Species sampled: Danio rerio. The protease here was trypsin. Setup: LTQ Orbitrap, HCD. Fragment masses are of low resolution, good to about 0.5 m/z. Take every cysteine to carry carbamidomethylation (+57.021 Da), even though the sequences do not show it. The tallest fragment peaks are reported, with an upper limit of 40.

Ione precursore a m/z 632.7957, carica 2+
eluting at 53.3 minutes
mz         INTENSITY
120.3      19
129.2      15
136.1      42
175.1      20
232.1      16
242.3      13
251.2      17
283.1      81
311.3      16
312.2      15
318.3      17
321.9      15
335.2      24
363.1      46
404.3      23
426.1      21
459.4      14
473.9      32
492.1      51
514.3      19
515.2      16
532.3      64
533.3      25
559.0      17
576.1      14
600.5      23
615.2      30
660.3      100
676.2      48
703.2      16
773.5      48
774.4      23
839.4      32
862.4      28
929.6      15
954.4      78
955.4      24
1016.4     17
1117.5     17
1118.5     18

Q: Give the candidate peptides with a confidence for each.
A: FYDYGSTLNGK
Confidence in the match: very high, 99%

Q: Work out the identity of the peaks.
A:
* 136.1 = imm(Y)
* 283.1 = a2
* 311.3 = b2
* 318.3 = y3
* 426.1 = b3
* 514.3 = y5-H2O
* 532.3 = y5
* 533.3 = y5 13C
* 676.2 = y7
* 839.4 = y8
* 954.4 = y9
* 955.4 = y9 13C
* 1117.5 = y10
* 1118.5 = b10

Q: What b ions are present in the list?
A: b2, b3 and b10.